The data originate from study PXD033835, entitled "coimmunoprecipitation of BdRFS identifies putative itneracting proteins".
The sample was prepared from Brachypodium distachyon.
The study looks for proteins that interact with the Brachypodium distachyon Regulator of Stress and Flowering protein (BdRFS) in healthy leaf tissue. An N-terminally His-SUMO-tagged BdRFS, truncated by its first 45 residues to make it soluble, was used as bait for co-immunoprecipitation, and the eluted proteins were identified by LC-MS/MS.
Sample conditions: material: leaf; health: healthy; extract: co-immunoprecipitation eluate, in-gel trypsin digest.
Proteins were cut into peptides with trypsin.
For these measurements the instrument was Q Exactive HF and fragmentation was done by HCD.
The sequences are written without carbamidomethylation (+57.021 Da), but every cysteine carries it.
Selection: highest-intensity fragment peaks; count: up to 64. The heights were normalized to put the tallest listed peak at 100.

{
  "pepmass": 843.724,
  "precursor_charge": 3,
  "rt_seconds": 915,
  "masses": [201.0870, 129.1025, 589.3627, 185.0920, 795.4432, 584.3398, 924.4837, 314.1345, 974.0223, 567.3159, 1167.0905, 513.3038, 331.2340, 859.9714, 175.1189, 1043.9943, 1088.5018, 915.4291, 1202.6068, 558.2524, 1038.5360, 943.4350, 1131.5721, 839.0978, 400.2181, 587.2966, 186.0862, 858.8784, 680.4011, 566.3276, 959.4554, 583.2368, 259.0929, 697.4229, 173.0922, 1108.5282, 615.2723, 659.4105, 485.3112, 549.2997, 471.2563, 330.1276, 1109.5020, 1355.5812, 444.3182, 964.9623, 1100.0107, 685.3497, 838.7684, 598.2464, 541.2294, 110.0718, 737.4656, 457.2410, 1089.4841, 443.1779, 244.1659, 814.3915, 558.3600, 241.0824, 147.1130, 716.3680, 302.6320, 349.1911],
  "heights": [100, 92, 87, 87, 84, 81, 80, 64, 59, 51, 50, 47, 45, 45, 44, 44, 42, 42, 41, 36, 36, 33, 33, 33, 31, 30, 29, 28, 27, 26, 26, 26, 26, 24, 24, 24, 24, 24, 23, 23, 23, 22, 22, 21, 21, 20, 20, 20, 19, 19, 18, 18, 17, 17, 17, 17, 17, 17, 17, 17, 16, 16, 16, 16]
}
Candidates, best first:
- (ac)-AAEEGTVIACHNKQEFDTHMAK: good
Intensity explained: 26%; Bond coverage: 9 of 21; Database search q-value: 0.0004; Organism: Brachypodium distachyon; Observed mass: 2528.150 Da
Assignments:
immonium H	110.0718
y(1)-H2O	129.1025
y(1)	147.1130
b(2)	185.0920
b(3)	314.1345
int(AEE)	330.1276
y(3)	349.1911
b(4)	443.1779
b(6)-H2O	583.2368
y(5)	587.2966
y(14)++	858.8784
y(15)++	915.4291
y(16)++	964.9623
y(18)++	1043.9943
y(19)-NH3++	1100.0107
y(19)++	1108.5282